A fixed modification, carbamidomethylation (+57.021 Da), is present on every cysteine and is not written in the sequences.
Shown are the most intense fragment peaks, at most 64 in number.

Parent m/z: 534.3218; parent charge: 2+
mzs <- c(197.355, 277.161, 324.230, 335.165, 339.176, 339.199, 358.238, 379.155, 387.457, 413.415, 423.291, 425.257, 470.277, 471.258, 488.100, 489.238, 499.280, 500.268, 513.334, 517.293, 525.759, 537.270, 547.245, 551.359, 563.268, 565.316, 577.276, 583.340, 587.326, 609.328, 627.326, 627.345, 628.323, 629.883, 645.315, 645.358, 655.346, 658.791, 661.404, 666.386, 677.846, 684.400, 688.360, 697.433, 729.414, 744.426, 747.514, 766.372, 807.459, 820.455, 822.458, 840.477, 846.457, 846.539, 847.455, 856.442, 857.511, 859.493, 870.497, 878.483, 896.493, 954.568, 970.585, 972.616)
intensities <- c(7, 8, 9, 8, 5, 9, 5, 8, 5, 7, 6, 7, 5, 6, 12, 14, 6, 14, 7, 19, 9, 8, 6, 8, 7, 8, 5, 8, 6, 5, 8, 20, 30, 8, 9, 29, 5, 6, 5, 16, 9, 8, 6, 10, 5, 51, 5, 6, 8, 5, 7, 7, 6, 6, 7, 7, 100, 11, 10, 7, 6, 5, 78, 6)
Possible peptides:
1. PILVQQLEK | very high, 99%
PTMs: none
Formula: C49H86N12O14
Theoretical neutral mass: 1066.6386 Da
Precursor error: -9.0 ppm
Bond coverage: 5 of 8
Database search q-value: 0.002
From protein: Thioredoxin reductase 3 (Txnrd3, Q99MD6)
Protein positions: 406-414
Specificity: one end was not made by the enzyme
Assignments: 517.293: y4 | 645.358: y5 | 744.426: y6 | 857.511: y7 | 970.585: y8 | 324.230: b3 | 423.291: b4 | 551.359: b5 | 499.280: y4-18 | 500.268: y4-17 | 627.345: y5-18 | 628.323: y5-17 | 840.477: y7-17 | 661.404: b6-18

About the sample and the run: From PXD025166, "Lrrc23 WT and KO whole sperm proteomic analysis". Sampled organism(s): Mus musculus. Sample details: material: sperm; genotype: wild type; extract: urea lysate, trypsin digest. Protein cleavage by trypsin. The instrument in this experiment was timsTOF Pro.